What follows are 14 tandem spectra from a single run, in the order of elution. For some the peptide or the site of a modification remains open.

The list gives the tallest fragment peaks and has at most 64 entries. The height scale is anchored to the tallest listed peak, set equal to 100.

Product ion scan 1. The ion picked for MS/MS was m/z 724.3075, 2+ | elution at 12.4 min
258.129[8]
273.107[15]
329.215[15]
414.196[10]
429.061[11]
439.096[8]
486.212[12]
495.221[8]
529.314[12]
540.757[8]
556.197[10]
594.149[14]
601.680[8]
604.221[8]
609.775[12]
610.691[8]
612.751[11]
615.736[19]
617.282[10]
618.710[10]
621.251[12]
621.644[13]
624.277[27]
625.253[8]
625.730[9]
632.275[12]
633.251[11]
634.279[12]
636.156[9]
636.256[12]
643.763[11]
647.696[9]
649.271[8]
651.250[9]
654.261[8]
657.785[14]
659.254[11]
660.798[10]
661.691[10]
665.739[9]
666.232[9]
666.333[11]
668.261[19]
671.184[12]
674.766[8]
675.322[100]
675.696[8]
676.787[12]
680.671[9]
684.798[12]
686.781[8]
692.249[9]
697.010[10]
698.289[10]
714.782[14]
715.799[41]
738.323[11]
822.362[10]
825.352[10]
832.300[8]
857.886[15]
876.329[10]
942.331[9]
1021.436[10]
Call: LSKS(+79.97)QNDMTSEK (70%) or LS(+79.97)KSQNDMTSEK (10%) or LSKSQNDMTS(+79.97)EK (5%) or something else (15%)
The peaks do not settle the modification site.
Annotated peaks for the leading candidate:
329.215: b3
615.736: y10-NH3++
624.277: b5
651.250: b11++
659.254: y11-NH3++
675.322: prec-H3PO4++
715.799: prec-NH3++
738.323: b6
1021.436: y9-H3PO4

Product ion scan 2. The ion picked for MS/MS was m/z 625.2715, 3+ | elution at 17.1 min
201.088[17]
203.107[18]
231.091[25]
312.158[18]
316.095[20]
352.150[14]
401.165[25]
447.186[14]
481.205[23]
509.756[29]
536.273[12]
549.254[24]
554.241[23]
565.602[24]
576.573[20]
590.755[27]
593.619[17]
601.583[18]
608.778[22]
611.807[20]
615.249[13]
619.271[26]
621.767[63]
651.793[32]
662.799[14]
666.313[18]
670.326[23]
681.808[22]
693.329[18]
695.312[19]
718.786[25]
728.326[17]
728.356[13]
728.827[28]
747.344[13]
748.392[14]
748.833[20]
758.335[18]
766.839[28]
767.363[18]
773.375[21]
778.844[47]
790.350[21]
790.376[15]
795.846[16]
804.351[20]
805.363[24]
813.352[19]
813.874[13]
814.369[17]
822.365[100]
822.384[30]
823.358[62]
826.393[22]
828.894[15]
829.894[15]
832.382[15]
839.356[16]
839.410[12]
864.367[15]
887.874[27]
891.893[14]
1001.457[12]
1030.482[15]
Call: TESTYLAEM(+15.99)HRQS(+79.97)PK (98%)
Molecular formula: C75H121N22O30PS; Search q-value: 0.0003
Annotated peaks:
203.107: a2
352.150: internal-STY
401.165: b4-H2O
481.205: y7-H2O++
619.271: prec-H2O+++
695.312: b6
728.326: y11++
728.827: y11++ iso1
766.839: b13-H3PO4++
773.375: y13-H3PO4++
778.844: y12++
813.352: y13-H2O++
814.369: y6-H2O
822.365: y13++
832.382: y6
864.367: b14++

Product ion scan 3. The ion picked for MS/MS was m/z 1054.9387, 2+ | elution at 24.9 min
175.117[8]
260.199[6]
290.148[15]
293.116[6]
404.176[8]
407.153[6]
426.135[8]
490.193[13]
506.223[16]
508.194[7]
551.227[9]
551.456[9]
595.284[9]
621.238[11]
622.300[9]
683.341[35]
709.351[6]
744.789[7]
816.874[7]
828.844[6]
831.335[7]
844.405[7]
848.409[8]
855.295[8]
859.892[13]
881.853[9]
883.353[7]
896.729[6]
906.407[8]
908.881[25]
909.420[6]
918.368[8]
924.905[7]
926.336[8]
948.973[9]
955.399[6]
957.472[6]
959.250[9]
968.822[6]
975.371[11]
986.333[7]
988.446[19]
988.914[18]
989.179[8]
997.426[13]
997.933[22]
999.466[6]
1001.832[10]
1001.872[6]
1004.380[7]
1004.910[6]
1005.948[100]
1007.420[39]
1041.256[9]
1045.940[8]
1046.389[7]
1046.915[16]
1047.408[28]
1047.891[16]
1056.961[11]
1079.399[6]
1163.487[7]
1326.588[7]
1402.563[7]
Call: YESQLS(+79.97)TNEEKVDTDDR (50%) or YESQLST(+79.97)NEEKVDTDDR (35%)
The peaks do not settle the modification site.
Annotated peaks for the leading candidate:
175.117: y1
290.148: y2
293.116: b2
490.193: b4-H2O
506.223: y4
621.238: y5
744.789: y12++
848.409: y7
859.892: y15-H3PO4++
908.881: y15++
986.333: b8-NH3
1005.948: prec-H3PO4++
1045.940: prec-H2O++
1163.487: b10-H3PO4

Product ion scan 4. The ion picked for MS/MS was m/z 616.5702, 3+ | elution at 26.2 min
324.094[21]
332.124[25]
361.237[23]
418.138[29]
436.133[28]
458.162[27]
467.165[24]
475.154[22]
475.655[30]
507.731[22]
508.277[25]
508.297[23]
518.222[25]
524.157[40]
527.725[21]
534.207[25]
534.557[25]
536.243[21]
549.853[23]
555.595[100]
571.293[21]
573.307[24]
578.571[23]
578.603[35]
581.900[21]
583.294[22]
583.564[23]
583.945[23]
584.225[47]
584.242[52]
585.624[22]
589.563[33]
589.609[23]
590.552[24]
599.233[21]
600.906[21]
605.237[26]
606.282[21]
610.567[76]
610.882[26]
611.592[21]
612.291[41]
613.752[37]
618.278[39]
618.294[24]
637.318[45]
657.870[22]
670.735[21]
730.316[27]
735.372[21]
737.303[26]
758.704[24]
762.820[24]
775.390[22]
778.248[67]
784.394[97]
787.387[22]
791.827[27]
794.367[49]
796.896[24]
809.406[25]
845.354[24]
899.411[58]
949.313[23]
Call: SQHS(+79.97)SGNGNDFEM(+15.99)ITK (35%) or S(+79.97)QHSSGNGNDFEM(+15.99)ITK (30%) or SQHSS(+79.97)GNGNDFEM(+15.99)ITK (25%)
The peaks do not settle the modification site.
Annotated peaks for the leading candidate:
324.094: b6-NH3++
361.237: y3
418.138: b8++
475.154: b9++
508.277: y4
524.157: b10-NH3++
584.242: y10-NH3++
610.567: prec-H2O+++
637.318: y5
670.735: b12++
737.303: b8-H3PO4
778.248: b7
784.394: y6
899.411: y7
949.313: b9

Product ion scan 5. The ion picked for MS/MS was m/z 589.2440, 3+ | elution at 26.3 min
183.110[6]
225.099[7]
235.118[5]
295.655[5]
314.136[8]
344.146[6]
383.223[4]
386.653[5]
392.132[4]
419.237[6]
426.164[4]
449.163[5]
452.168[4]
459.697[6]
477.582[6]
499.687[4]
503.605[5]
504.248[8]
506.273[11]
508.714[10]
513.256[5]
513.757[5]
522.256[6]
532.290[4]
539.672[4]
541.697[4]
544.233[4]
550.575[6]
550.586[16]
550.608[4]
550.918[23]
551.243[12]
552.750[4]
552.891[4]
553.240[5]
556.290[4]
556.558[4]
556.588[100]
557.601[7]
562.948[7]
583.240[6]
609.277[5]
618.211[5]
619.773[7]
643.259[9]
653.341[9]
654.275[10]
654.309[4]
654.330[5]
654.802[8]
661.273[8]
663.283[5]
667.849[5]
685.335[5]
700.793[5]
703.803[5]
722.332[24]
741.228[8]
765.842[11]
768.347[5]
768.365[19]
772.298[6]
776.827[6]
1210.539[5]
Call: HSHPS(+79.97)DEKDFSFPR (95%)
Molecular formula: C74H105N22O27P; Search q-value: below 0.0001
Annotated peaks:
225.099: b2
235.118: internal-HP
344.146: b3-H2O
386.653: b7-H3PO4++
419.237: y3
499.687: b8++
504.248: y8-H2O++
506.273: y4
513.256: y8++
513.757: y8++ iso1
556.588: prec-H3PO4+++
583.240: prec-H2O+++
643.259: b6-H3PO4
653.341: y5
654.275: y10++
722.332: y12-H3PO4++
741.228: b6
765.842: y13-H3PO4++
768.365: y6
772.298: b7-H3PO4

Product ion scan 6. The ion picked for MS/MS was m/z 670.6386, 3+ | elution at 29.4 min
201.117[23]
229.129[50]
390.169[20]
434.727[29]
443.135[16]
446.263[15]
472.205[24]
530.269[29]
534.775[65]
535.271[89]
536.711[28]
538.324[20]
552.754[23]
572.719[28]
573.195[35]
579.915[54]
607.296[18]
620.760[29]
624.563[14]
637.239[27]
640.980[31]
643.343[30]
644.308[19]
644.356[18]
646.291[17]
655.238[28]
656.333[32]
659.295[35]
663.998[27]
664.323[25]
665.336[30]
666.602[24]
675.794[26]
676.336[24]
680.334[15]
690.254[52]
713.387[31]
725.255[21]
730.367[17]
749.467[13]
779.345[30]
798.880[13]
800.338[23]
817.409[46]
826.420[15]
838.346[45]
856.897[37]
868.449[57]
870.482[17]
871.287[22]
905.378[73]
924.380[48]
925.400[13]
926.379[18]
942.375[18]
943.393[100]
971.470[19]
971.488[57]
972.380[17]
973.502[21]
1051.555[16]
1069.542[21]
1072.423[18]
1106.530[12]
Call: RTS(+79.97)ETSISPPGSSIGSPNR (50%) or RT(+79.97)SETSISPPGSSIGSPNR (20%) or RTSET(+79.97)SISPPGSSIGSPNR (10%) or RTSETS(+79.97)ISPPGSSIGSPNR (5%)
The peaks do not settle the modification site.
Annotated peaks for the leading candidate:
530.269: y5
534.775: y11++
637.239: b5-H2O
643.343: y6
644.308: b6-H3PO4
655.238: b5
675.794: b13-NH3++
725.255: b6-NH3
730.367: y7
817.409: y8
838.346: b7-NH3
924.380: b8-H2O
942.375: b8
971.488: y10

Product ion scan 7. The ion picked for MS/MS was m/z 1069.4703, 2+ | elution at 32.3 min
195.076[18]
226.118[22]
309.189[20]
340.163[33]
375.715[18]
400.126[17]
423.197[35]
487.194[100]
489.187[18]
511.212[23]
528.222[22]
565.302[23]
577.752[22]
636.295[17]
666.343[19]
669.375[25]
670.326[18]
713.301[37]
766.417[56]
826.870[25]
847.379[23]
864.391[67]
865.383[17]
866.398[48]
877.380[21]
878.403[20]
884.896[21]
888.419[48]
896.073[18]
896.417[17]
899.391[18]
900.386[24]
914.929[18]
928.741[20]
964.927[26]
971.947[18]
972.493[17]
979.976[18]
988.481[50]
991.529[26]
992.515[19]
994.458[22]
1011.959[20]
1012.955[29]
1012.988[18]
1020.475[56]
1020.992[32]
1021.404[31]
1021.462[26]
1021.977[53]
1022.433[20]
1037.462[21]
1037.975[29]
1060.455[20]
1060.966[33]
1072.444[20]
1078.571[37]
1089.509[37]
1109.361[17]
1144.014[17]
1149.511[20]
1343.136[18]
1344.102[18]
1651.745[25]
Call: NPQM(+15.99)PQYSSPQPGSALS(+79.97)PR (85%) or something else (15%)
Molecular formula: C87H137N26O33PS
Annotated peaks:
195.076: b2-NH3
340.163: b3
423.197: b4-CH4SO
487.194: b4
669.375: y7-H3PO4
766.417: y8-H3PO4
847.379: y8-NH3
864.391: y8
914.929: y17-H3PO4++
991.529: y10-H3PO4
1020.475: prec-H3PO4++
1060.455: prec-H2O++
1060.966: prec-NH3++
1078.571: y11-H3PO4
1089.509: y10
1651.745: y15

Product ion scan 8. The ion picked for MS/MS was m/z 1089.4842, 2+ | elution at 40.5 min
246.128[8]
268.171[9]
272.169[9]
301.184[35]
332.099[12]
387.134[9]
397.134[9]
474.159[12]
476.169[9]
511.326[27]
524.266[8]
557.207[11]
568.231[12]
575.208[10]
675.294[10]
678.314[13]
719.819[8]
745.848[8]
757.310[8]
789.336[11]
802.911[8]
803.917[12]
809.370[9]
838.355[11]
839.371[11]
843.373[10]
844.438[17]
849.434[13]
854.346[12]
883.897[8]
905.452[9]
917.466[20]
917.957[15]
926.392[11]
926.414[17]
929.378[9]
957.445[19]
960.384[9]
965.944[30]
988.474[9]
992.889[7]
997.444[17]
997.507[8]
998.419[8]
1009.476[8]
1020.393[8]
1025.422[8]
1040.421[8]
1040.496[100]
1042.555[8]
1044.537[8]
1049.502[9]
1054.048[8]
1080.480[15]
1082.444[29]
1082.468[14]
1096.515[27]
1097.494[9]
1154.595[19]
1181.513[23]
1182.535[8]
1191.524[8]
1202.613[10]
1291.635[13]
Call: SC(+57.02)PETLTHAVGMSES(+79.97)PIGPK (95%)
Molecular formula: C88H145N24O34PS2; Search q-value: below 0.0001
Annotated peaks:
301.184: y3
474.159: b4
511.326: y5
557.207: b5-H2O
575.208: b5
678.314: y6
745.848: y14++
789.336: b7
803.917: y16-H3PO4++
926.414: b8
957.445: y18-NH3++
965.944: y18++
997.444: b9
1025.422: y9
1040.496: prec-H3PO4++
1080.480: prec-H2O++
1082.468: y10
1096.515: b10
1154.595: y12-H3PO4
1181.513: y11
1291.635: y13-H3PO4

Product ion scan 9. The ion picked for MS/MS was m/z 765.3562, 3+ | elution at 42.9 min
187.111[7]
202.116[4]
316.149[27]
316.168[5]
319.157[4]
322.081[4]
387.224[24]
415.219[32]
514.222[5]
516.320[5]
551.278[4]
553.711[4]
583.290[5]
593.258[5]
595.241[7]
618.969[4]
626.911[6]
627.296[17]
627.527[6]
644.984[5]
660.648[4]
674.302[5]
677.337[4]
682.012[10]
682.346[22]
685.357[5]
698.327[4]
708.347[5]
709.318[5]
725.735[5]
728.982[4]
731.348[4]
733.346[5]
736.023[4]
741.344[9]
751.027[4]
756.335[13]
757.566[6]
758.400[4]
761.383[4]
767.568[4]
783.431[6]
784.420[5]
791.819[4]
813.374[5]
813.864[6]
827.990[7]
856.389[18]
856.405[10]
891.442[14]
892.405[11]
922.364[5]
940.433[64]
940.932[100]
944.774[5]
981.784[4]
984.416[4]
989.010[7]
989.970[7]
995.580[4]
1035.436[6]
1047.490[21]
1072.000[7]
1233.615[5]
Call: TVDVPASLPT(+79.97)PPHNNQEELR (90%)
Molecular formula: C95H153N28O36P; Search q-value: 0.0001
Annotated peaks:
316.149: b3
387.224: a4
415.219: b4
756.335: y12++
783.431: b8
856.389: y14++
891.442: y16-H3PO4++
940.433: y16++
940.932: y16++ iso1
989.970: y17++
1047.490: y18++
1233.615: y10

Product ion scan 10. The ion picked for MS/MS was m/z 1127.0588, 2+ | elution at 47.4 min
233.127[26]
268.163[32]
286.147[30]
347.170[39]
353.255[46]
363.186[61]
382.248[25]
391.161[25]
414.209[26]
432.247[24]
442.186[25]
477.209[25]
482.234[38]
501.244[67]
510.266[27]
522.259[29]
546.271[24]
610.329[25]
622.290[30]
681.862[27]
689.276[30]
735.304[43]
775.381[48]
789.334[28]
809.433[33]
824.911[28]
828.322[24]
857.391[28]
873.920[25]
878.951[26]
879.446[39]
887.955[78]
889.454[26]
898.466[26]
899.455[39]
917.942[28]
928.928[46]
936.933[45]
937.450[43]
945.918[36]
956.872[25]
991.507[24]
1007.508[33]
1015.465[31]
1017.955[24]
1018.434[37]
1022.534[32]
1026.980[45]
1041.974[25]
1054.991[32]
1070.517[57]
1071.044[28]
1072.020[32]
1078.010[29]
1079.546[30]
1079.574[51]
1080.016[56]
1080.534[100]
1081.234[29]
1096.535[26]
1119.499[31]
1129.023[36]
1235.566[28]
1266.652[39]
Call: LPGIPQGNLGAAVS(+79.97)PTSIHTDK (85%) or something else (15%)
Molecular formula: C95H158N27O34P; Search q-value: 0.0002
Annotated peaks:
268.163: b3
363.186: y3
482.234: y4-H2O
887.955: y18-H3PO4++
898.466: y8
936.933: y18++
937.450: b19-NH3++
1070.517: y21++
1235.566: y11

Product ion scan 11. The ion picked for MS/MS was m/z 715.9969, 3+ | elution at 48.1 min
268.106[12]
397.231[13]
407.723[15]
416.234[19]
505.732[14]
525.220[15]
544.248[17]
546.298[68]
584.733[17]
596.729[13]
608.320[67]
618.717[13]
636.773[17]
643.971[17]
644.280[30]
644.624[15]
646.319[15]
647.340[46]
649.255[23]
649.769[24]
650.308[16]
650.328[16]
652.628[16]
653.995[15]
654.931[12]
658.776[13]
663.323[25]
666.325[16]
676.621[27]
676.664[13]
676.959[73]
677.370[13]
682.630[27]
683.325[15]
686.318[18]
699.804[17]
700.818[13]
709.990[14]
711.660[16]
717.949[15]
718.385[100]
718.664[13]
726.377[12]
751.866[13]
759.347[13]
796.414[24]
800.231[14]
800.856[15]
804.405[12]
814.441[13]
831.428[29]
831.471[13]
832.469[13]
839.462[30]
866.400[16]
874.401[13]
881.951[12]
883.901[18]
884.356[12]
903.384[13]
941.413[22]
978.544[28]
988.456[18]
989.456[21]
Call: ATSEIFHS(+79.97)QSFLATGSNLR (35%) or ATS(+79.97)EIFHSQSFLATGSNLR (30%) or ATSEIFHSQS(+79.97)FLATGSNLR (20%) or AT(+79.97)SEIFHSQSFLATGSNLR (10%)
The peaks do not settle the modification site.
Annotated peaks for the leading candidate:
407.723: y8-NH3++
416.234: y8++
546.298: y5
584.733: b10++
647.340: y6
649.255: b11-H2O++
649.769: b11-NH3++
709.990: prec-H2O+++
718.385: y7
751.866: b14-H3PO4++
800.856: b14++
814.441: y8-NH3
831.471: y8
832.469: y8 iso1
978.544: y9

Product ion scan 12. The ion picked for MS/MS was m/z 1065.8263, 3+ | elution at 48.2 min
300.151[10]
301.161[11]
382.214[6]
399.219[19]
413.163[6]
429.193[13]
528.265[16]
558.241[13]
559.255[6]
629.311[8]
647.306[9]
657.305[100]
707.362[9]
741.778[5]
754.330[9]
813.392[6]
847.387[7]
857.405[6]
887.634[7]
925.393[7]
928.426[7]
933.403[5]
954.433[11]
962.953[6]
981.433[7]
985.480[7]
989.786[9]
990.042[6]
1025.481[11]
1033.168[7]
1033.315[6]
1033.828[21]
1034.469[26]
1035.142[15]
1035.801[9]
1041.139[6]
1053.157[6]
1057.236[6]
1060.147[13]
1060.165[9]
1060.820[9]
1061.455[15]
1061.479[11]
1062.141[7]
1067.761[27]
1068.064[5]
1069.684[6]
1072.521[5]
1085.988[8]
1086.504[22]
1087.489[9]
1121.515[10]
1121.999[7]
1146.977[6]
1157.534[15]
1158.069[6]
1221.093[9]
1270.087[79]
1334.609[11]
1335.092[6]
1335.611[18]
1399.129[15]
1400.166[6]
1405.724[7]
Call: VEAVEEPEAAPILGPGEPGPQAPSRT(+79.97)PS(+79.97)PR (50%) or VEAVEEPEAAPILGPGEPGPQAPS(+79.97)RTPS(+79.97)PR (30%) or VEAVEEPEAAPILGPGEPGPQAPS(+79.97)RT(+79.97)PSPR (10%)
The peaks do not settle the modification site.
Annotated peaks for the leading candidate:
300.151: b3
399.219: b4
528.265: b5
629.311: a6
657.305: b6
754.330: y13++
954.433: b9
989.786: y28+++
1025.481: b10
1033.168: prec-H3PO4+++
1060.147: prec-NH3+++
1072.521: y21-H3PO4++
1085.988: y20++
1121.515: y21++
1221.093: y24-H3PO4++
1270.087: y24++
1334.609: y25++
1399.129: y26++
1405.724: b14

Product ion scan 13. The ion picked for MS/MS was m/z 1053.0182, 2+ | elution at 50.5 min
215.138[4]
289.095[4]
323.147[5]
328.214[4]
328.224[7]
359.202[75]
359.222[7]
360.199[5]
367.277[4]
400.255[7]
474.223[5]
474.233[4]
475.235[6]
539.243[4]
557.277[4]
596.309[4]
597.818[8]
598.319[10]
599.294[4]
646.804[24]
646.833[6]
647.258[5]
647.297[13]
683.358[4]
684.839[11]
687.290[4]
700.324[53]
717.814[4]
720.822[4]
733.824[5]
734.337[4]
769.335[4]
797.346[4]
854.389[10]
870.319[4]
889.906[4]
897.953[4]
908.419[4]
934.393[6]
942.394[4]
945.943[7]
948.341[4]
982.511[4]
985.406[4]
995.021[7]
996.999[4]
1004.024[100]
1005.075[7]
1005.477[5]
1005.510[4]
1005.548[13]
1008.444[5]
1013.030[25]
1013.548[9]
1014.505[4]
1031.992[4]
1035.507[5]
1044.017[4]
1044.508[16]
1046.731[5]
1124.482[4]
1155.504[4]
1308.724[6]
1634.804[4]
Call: TLLALEGDGLVRS(+79.97)PEDPSR (90%)
Molecular formula: C86H146N25O34P; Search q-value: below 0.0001
Annotated peaks:
215.138: b2
328.224: b3
359.202: y3
474.233: y4
597.818: y11-H3PO4++
598.319: y11-H3PO4++ iso1
646.804: y11++
700.324: y6
769.335: y7-H3PO4
797.346: y14++
945.943: y17++
1004.024: prec-H3PO4++
1044.017: prec-H2O++
1044.508: prec-NH3++

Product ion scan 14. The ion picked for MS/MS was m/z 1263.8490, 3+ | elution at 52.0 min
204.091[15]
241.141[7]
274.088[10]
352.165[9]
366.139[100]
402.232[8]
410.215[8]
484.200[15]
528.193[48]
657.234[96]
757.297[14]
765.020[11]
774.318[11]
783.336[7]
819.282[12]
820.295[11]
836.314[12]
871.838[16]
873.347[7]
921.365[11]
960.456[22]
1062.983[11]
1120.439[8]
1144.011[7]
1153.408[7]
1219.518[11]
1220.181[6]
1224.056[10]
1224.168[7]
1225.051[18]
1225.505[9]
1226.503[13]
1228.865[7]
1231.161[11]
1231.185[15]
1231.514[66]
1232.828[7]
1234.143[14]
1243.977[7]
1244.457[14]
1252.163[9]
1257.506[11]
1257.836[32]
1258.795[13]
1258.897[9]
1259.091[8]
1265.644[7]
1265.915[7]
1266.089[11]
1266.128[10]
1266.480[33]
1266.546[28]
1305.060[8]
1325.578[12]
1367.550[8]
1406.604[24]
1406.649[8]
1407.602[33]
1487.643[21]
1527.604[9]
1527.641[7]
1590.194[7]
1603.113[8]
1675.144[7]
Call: QLGDSSGEGPEFVEEEEEVALRSDS(+79.97)EGS(+79.97)DYTPGK (20%) or QLGDSSGEGPEFVEEEEEVALRS(+79.97)DS(+79.97)EGSDYTPGK (10%) or QLGDSSGEGPEFVEEEEEVALRS(+79.97)DSEGS(+79.97)DYTPGK (10%) or QLGDSSGEGPEFVEEEEEVALRSDSEGS(+79.97)DY(+79.97)TPGK (5%) or something else (55%)
The peaks do not settle the modification site.
Annotated peaks for the leading candidate:
402.232: y4
484.200: b5-NH3
757.297: b8-NH3
774.318: b8
836.314: y14++
871.838: y15++
921.365: y16++
1231.185: prec-H3PO4+++
1243.977: y21++
1257.836: prec-H2O+++

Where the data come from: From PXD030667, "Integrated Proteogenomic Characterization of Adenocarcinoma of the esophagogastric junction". Sample origin: Homo sapiens. The proteins had been digested by trypsin. Recorded on autoflex.